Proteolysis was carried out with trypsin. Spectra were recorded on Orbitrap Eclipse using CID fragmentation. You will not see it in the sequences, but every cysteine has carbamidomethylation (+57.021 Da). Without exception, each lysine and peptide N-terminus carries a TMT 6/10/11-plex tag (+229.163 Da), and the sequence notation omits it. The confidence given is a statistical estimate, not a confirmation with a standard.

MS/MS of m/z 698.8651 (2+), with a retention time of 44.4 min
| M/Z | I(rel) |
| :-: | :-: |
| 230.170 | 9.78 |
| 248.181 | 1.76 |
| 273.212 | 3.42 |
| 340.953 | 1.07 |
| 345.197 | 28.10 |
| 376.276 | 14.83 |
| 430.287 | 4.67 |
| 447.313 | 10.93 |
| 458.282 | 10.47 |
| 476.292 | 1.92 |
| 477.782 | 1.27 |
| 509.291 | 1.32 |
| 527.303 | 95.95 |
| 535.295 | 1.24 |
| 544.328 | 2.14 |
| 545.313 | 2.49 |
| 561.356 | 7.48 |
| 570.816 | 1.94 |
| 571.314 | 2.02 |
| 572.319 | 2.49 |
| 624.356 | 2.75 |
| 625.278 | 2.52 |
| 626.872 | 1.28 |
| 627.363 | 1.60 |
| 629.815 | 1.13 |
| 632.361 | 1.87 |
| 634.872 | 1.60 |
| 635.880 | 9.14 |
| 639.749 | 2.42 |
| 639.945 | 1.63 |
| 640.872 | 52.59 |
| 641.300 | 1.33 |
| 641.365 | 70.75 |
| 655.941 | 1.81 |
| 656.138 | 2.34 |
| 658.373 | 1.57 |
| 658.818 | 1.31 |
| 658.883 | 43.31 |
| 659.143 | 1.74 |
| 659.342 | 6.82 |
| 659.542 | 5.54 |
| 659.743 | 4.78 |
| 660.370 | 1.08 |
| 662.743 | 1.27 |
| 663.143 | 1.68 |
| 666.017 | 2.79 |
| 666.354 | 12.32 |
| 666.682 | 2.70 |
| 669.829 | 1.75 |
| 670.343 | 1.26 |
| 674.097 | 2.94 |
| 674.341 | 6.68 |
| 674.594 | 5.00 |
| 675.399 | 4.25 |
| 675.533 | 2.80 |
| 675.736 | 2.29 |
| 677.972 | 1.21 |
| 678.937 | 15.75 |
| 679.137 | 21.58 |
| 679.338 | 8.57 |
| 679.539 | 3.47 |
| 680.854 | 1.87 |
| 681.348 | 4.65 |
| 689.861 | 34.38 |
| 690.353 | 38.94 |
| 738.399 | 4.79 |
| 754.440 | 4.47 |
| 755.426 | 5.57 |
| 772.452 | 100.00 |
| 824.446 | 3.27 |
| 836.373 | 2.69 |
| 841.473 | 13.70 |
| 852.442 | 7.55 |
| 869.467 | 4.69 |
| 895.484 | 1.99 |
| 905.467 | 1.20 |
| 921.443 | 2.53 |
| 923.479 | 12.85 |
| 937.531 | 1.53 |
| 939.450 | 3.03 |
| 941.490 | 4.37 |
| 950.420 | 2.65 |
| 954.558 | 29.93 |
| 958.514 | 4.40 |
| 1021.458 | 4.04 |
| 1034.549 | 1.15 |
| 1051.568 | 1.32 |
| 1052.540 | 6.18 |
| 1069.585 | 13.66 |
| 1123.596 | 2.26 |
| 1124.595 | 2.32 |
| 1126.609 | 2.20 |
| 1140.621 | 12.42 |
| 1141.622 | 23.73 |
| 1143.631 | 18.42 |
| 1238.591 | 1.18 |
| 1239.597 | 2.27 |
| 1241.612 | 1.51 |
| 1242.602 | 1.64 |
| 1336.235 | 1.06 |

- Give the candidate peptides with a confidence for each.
  DIS(+79.97)PNNAK
Estimated confidence: very high

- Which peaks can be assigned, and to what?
  m/z 230.170: tag ion
m/z 345.197: b1
m/z 376.276: y1
m/z 430.287: a2
m/z 447.313: y2
m/z 458.282: b2
m/z 477.782: y7-H3PO4^2+
m/z 527.303: b3-H3PO4
m/z 544.328: y3-NH3
m/z 561.356: y3
m/z 624.356: b4-H3PO4
m/z 625.278: b3
m/z 658.373: y4-NH3
m/z 675.399: y4
m/z 689.861: precursor-H2O^2+
m/z 690.353: precursor-NH3^2+
m/z 738.399: b5-H3PO4
m/z 755.426: y5-NH3
m/z 772.452: y5
m/z 836.373: b5
m/z 841.473: y6-H3PO4
m/z 852.442: b6-H3PO4
m/z 921.443: y6-H2O
m/z 923.479: b7-H3PO4
m/z 939.450: y6
m/z 950.420: b6
m/z 954.558: y7-H3PO4
m/z 1021.458: b7
m/z 1052.540: y7

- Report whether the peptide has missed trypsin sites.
  None present.

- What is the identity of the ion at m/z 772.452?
  The ion observed at m/z 772.452 is y5. It represents the last 5 residues (PNNAK), charge 1+.

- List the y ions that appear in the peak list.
  y1, y2, y3, y4, y5, y6 and y7.

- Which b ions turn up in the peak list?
  b1, b2, b3, b5, b6 and b7.